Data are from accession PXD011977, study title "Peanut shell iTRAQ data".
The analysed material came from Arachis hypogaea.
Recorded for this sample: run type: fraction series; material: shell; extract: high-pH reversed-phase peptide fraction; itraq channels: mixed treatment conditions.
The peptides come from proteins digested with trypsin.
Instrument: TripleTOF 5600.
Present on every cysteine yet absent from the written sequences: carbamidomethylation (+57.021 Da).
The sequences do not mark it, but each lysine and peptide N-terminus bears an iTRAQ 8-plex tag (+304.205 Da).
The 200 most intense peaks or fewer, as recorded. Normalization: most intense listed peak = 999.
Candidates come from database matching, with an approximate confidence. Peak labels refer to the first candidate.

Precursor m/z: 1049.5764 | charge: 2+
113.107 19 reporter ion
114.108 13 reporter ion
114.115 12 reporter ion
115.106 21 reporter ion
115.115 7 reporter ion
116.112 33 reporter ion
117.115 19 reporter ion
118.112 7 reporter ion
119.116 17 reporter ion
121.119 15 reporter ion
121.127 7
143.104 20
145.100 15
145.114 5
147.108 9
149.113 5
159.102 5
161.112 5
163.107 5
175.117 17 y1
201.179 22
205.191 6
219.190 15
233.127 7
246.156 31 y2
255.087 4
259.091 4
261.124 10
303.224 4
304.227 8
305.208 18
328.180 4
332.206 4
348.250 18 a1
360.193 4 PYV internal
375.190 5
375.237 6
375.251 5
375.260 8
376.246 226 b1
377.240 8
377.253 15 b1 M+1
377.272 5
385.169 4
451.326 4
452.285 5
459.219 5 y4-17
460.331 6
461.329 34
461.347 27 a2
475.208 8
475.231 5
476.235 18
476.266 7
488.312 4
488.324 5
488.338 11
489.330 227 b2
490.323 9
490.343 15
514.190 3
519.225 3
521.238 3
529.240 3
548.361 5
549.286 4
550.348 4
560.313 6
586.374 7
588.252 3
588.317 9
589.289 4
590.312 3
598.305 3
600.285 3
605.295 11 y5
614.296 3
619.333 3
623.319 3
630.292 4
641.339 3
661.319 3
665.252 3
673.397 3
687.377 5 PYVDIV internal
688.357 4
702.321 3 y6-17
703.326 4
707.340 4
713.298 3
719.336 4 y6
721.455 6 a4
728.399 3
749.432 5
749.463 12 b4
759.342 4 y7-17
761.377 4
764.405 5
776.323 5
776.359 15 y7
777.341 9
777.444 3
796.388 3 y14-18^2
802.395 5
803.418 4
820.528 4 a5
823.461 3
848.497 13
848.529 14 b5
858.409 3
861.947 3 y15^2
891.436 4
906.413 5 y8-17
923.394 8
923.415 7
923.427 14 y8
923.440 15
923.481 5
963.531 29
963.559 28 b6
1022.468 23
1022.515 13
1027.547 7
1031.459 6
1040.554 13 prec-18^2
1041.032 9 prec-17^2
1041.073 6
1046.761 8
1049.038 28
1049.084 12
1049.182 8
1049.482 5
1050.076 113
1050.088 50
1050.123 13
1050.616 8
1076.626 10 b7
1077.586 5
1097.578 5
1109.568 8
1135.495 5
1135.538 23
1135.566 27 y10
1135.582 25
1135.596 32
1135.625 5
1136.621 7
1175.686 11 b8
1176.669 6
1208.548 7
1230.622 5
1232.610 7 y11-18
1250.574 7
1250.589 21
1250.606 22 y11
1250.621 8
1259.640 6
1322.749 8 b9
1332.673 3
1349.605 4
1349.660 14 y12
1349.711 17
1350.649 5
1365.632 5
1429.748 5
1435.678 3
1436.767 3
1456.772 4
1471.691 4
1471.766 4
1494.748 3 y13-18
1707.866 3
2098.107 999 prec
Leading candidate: ALPYVDIVFGNETEAR
Estimated confidence: almost certain, 99%
Next best: none
PTMs: only the fixed ones | Calculated mass: 2097.1049 Da | Precursor mass error: +15.9 ppm | Backbone bonds with an ion: 12 of 15 | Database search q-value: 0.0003 | From protein: Adenosine kinase (Ahy_A02g005504, A0A445E7D6) | Position in protein: 212-227 | Protein's organism: Arachis hypogaea | Residues the ladder does not order: P3-Y4, E12-E14